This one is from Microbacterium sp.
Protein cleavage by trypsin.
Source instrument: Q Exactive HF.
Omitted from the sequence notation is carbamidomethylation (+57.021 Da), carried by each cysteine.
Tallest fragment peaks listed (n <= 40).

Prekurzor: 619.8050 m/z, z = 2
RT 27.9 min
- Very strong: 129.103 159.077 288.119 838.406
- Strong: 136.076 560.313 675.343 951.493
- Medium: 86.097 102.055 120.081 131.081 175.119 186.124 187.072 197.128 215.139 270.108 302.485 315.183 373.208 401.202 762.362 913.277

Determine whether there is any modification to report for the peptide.
The answer is no.

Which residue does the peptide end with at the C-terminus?
That is arginine (R).

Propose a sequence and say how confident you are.
1. TGEIYDSVQAR [very strong]

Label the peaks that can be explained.
86.097 Imm-L/I; 102.055 Imm-E; 131.081 a2; 136.076 Imm-Y; 159.077 b2; 175.119 y1; 187.072 internal GE; 270.108 b3-H2O; 288.119 b3; 373.208 a4; 401.202 b4; 560.313 y5; 675.343 y6; 838.406 y7; 951.493 y8

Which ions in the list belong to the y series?
y1, y5, y6, y7 and y8.

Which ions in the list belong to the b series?
b2, b3 and b4.

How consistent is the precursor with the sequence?
With a calculated m/z of 619.8042, the error comes to +1.3 ppm.